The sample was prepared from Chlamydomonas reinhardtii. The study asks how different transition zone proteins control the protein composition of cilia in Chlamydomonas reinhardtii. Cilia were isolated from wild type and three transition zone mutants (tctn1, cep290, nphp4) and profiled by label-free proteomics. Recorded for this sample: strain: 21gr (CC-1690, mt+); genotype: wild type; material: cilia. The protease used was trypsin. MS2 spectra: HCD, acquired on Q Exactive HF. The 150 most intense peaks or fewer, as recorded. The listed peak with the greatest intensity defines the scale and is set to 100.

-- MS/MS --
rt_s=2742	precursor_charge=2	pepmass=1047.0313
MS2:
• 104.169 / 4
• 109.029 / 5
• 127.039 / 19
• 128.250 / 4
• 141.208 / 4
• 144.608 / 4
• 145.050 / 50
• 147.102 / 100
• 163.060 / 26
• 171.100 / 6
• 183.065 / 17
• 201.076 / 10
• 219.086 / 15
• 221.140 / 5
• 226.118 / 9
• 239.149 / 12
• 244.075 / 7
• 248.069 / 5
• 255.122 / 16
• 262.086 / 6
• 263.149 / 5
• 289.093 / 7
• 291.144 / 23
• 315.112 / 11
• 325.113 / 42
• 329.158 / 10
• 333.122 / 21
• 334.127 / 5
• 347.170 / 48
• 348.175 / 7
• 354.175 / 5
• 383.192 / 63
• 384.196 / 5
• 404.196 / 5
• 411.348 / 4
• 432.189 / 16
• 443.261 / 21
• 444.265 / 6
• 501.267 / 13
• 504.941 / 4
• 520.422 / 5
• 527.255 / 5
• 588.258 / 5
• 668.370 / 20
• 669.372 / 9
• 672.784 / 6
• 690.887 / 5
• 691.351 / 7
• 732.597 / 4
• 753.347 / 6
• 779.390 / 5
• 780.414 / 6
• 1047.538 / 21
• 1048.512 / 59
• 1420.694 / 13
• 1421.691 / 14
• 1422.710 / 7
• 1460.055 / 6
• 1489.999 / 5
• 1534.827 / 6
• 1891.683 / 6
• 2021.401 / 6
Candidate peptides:
  C(cam)TAVLQPQQEAAQPQPQAK [90%]
Theoretical neutral mass: 2092.0371 Da; Bonds covered: 5 of 18; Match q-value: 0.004; Observed mass: 2092.048 Da; Residues whose order the peaks leave open: C1-T2, L5-Q13, P14-Q15, P16-K19
Fragment matches: 244.075 = b2-H2O; 262.086 = b2; 315.112 = b3-H2O; 333.122 = b3; 334.127 = b3 M+1; 404.196 = a4; 432.189 = b4; 443.261 = y4; 444.265 = y4 M+1; 668.370 = y6; 669.372 = y6 M+1